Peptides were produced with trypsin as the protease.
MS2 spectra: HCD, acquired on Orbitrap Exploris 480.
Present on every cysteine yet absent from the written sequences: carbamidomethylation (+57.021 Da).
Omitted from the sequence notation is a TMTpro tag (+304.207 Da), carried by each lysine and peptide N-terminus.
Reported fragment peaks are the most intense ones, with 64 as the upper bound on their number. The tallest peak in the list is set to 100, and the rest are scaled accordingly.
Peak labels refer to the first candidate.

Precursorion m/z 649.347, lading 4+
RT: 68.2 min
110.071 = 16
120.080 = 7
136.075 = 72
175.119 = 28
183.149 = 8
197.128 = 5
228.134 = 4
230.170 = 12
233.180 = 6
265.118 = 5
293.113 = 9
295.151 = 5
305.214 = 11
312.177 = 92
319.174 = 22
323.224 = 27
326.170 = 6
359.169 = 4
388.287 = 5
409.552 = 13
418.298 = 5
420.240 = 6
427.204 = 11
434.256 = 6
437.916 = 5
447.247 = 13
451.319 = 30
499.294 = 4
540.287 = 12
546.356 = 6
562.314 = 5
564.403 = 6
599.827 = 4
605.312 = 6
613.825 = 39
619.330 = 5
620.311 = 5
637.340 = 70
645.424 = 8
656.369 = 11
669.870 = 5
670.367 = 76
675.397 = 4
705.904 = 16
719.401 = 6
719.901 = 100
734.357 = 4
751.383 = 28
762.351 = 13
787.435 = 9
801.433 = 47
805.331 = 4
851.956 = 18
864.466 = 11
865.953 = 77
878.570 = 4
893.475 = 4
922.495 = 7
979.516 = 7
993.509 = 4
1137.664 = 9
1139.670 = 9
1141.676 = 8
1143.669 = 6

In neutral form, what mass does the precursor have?
2593.359 Da, obtained as 4 × (m/z − 1.00728).

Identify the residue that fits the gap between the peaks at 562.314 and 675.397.
Gap 113.083: leucine or isoleucine (L/I), residue mass 113.084.

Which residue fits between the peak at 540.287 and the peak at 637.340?
The difference is 97.053, which corresponds to proline (P), residue mass 97.053.

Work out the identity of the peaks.
110.071 is imm(H), 136.075 is imm(Y), 175.119 is y1, 228.134 is LN internal, 265.118 is YE-CO internal, 293.113 is YE internal, 295.151 is y2-NH3, 305.214 is cleaved tag, 312.177 is y2, 319.174 is y5++, 326.170 is PLD internal, 409.552 is b8+++, 427.204 is y3, 434.256 is b1, 447.247 is b9+++, 540.287 is y4, 562.314 is b3, 605.312 is b8-NH3++, 613.825 is b8++, 619.330 is y5-H2O, 620.311 is y5-NH3, 637.340 is y5, 670.367 is b9++, 675.397 is b4, 719.901 is b10++, 734.357 is y6-NH3, 751.383 is y6, 801.433 is b11++, 864.466 is y7, 865.953 is b12++, 922.495 is b13++, 979.516 is b14++, 993.509 is y8

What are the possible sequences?
EGAIHREELVYELNPLDHR
Estimated confidence: 99%
Other possibilities: none close

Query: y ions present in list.
y1, y2, y3, y4, y5, y6, y7 and y8.

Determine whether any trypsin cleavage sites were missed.
Missed after R6; count 1.

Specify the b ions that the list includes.
b1, b3, b4, b8, b9, b10, b11, b12, b13 and b14.